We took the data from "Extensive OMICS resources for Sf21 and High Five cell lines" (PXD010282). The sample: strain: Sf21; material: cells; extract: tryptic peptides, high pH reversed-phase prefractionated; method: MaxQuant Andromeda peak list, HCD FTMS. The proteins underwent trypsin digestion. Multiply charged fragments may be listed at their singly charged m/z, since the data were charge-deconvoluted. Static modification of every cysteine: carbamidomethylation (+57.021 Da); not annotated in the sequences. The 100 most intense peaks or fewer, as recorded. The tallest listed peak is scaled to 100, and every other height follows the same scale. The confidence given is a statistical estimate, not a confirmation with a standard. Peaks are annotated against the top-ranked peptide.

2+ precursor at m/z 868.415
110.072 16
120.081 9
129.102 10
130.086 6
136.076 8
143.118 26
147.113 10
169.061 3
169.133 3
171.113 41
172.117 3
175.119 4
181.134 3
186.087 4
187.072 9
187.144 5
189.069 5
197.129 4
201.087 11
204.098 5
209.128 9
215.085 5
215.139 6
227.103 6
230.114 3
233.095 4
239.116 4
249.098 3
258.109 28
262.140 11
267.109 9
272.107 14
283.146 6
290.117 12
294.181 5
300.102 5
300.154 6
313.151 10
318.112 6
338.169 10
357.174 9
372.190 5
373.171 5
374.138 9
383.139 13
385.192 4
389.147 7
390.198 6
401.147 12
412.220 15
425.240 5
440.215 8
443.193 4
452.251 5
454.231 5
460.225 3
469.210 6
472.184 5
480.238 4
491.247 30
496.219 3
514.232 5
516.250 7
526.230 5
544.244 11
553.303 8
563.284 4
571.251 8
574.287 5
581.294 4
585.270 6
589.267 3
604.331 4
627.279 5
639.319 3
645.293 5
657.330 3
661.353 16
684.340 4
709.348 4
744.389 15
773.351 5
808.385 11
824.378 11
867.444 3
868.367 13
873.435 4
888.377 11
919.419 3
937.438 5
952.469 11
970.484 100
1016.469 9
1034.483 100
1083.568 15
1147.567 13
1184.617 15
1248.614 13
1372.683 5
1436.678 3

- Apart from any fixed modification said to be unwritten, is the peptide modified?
  Yes. Mods: oxidation on M10.

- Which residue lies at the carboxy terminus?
  K, that is, lysine.

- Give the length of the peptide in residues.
  Residues: 16.

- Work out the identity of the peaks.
  147.113 [y(1)], 262.140 [y(2)], 390.198 [y(3)], 491.247 [y(4)], 604.331 [y(5)], 661.353 [y(6)], 808.385 [y(7)], 937.438 [y(8)], 1034.483 [y(9)], 1147.567 [y(10)], 574.287 [y(10)++], 1248.614 [y(11)], 1436.678 [y(13)], 171.113 [b(2)], 300.154 [b(3)], 357.174 [b(4)], 589.267 [b(6)], 129.102 [y(1)-H2O], 130.086 [y(1)-NH3], 372.190 [y(3)-H2O], 373.171 [y(3)-NH3], 744.389 [y(7)-CH4SO], 873.435 [y(8)-CH4SO], 919.419 [y(8)-H2O], 970.484 [y(9)-CH4SO], 1016.469 [y(9)-H2O], 1083.568 [y(10)-CH4SO], 1184.617 [y(11)-CH4SO], 1372.683 [y(13)-CH4SO], 571.251 [b(6)-H2O], 684.340 [b(7)-H2O], 143.118 [a(2)], 258.109 [internal AEG], 272.107 [internal GMT-H2O], 290.117 [internal GMT], 300.102 [internal EGM-H2O], 318.112 [internal EGM], 374.138 [internal PEM(+15.99)], 389.147 [internal AEGM], 544.244 [internal PEM(+15.99)GL], 645.293 [internal PEM(+15.99)GLT], 172.117 [b(2) 13C]

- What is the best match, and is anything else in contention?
  VAEGMTLPEM(+15.99)GLTQDK
Certainty: 0.99
Close rivals: none found

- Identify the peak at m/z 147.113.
  The signal at m/z 147.113 is annotated y(1): the last residue (K), charge 1+.